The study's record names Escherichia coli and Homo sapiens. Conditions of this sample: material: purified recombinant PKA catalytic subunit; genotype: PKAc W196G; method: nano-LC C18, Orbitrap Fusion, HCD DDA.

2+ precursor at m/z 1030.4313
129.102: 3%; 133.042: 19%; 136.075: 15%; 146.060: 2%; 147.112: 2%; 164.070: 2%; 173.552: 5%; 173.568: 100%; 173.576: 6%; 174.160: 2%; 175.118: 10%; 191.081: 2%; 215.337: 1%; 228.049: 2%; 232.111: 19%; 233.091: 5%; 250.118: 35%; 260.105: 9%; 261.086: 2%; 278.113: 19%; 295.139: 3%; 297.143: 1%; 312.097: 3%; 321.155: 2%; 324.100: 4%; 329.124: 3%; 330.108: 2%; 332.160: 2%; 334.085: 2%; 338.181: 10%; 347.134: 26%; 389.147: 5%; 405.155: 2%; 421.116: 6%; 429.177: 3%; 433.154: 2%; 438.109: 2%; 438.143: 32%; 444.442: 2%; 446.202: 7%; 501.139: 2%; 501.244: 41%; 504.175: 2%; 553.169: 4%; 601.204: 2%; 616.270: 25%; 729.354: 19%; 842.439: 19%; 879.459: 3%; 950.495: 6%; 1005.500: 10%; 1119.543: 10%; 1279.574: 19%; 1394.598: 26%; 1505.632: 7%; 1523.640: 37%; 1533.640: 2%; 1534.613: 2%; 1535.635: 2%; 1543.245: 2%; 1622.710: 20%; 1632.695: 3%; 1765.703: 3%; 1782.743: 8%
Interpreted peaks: 175.118 -> y1, 338.181 -> y2, 501.244 -> y3, 616.270 -> y4, 729.354 -> y5, 842.439 -> y6, 1005.500 -> y7, 1119.543 -> y8, 1279.574 -> y9, 1394.598 -> y10, 1523.640 -> y11, 1622.710 -> y12, 1782.743 -> y13, 278.113 -> b2, 438.143 -> b3, 321.155 -> y2-NH3, 1505.632 -> y11-H2O, 1765.703 -> y13-NH3, 260.105 -> b2-H2O, 261.086 -> b2-NH3, 421.116 -> b3-NH3, 250.118 -> a2, 324.100 -> YC[Carbamidomethyl] internal, 389.147 -> C[Carbamidomethyl]VE internal, 504.175 -> C[Carbamidomethyl]VED internal, 553.169 -> DC[Carbamidomethyl]NY internal, 133.042 -> C(cam) immonium, 136.075 -> Y immonium
Best hit: NYC[Carbamidomethyl]VEDC[Carbamidomethyl]NYLLDYYR [very strong, 99%]
Molecular formula: C90H126N22O30S2; Matched intensity: 64%